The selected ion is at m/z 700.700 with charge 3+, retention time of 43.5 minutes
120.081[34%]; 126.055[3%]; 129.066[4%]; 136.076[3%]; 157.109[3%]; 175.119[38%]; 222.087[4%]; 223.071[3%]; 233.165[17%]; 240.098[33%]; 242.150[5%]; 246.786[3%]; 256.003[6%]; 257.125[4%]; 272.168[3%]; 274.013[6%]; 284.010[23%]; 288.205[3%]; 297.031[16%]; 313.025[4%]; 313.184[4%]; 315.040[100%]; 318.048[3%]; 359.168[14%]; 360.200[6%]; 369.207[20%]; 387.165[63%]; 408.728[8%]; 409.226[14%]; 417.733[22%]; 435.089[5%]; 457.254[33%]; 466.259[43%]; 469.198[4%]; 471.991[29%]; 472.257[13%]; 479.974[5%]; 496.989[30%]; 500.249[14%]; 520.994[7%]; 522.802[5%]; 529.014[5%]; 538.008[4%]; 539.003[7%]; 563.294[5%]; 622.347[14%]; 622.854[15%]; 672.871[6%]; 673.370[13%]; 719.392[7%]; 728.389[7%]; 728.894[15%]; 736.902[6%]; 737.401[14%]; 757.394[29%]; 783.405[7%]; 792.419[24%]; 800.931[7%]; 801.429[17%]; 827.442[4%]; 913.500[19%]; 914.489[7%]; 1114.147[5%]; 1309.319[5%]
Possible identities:
1) [Gln->pyro-Glu]-QQFIQQTGAALPPPPRPDR	90%
Molecular formula: C94H146N28O27; Monoisotopic mass: 2099.0912 Da; Explained intensity: 56%; Backbone bonds with an ion: 11 of 18; Organism: Homo sapiens; Neutral mass: 2099.078 Da; Order not fixed by the main ion series: Q1-Q2, G8-A10, P14-D18
Ion assignments:
120.081[34%] (imm F); 126.055[3%] (unknown); 129.066[4%] (GA internal); 136.076[3%] (unknown); 157.109[3%] (y1-H2O); 175.119[38%] (y1); 222.087[4%] (b2-H2O); 223.071[3%] (b2-NH3); 233.165[17%] (unknown); 240.098[33%] (b2); 242.150[5%] (IQ internal); 246.786[3%] (unknown); 256.003[6%] (unknown); 257.125[4%] (QQ internal); 272.168[3%] (unknown); 274.013[6%] (unknown); 284.010[23%] (unknown); 288.205[3%] (unknown); 297.031[16%] (unknown); 313.025[4%] (unknown); 313.184[4%] (GAAL internal); 315.040[100%] (unknown); 318.048[3%] (unknown); 359.168[14%] (a3); 360.200[6%] (y6-H2O²⁺); 369.207[20%] (y6²⁺); 387.165[63%] (b3); 408.728[8%] (y7-H2O²⁺); 409.226[14%] (unknown); 417.733[22%] (y7²⁺); 435.089[5%] (unknown); 457.254[33%] (y8-H2O²⁺); 466.259[43%] (y8²⁺); 469.198[4%] (unknown); 471.991[29%] (unknown); 472.257[13%] (a4); 479.974[5%] (unknown); 496.989[30%] (unknown); 500.249[14%] (b4); 520.994[7%] (unknown); 522.802[5%] (y9²⁺); 529.014[5%] (unknown); 538.008[4%] (unknown); 539.003[7%] (unknown); 563.294[5%] (PPRPD internal); 622.347[14%] (y12²⁺); 622.854[15%] (y12²⁺ isotope); 672.871[6%] (y13²⁺); 673.370[13%] (unknown); 719.392[7%] (y6-H2O); 728.389[7%] (y14-NH3²⁺); 728.894[15%] (unknown); 736.902[6%] (y14²⁺); 737.401[14%] (y6); 757.394[29%] (unknown); 783.405[7%] (unknown); 792.419[24%] (y15-NH3²⁺); 800.931[7%] (y15²⁺); 801.429[17%] (unknown); 827.442[4%] (unknown); 913.500[19%] (y8-H2O); 914.489[7%] (y8-NH3); 1114.147[5%] (unknown); 1309.319[5%] (unknown)

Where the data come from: organism=Homo sapiens. These are HCD spectra.